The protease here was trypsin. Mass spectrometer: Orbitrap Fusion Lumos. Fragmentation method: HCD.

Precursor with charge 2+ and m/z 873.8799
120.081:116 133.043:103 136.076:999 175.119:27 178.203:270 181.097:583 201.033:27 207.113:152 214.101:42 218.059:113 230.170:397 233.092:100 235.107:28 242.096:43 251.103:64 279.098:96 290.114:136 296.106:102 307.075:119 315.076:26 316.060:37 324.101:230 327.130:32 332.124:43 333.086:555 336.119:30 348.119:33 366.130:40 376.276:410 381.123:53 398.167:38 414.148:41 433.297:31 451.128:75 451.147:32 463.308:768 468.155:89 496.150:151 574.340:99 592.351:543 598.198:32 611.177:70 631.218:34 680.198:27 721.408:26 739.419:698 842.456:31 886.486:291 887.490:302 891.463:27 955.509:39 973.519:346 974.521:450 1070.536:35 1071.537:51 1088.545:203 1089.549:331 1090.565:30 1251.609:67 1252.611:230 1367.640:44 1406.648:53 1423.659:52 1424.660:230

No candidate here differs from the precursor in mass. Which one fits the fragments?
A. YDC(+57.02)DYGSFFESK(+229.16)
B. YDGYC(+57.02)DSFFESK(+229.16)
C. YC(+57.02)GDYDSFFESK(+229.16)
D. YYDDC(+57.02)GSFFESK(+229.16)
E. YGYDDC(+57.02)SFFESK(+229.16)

C
Number of matched b and y ions: 7 for A, 9 for B, 12 for C, 7 for D and 6 for E.

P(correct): 99%
Fragment annotation: 120.081 [immonium F], 133.043 [immonium C(cam)], 136.076 [immonium Y], 207.113 [internal-SF-28], 218.059 [internal-C(+57.02)G], 230.170 [intact tag], 235.107 [internal-SF], 251.103 [internal-DY-28], 279.098 [internal-DY], 296.106 [a(2)], 324.101 [b(2)], 333.086 [internal-C(+57.02)GD], 336.119 [internal-GDY], 348.119 [internal-YDS-18], 366.130 [internal-YDS], 376.276 [y(1)], 381.123 [b(3)], 451.147 [internal-GDYD], 463.308 [y(2)], 468.155 [a(4)], 496.150 [b(4)], 574.340 [y(3)-18], 592.351 [y(3)], 721.408 [y(4)-18], 739.419 [y(4)], 886.486 [y(5)], 887.490 [y(5)+i], 955.509 [y(6)-18], 973.519 [y(6)], 1070.536 [y(7)-18], 1088.545 [y(7)], 1251.609 [y(8)], 1423.659 [y(10)]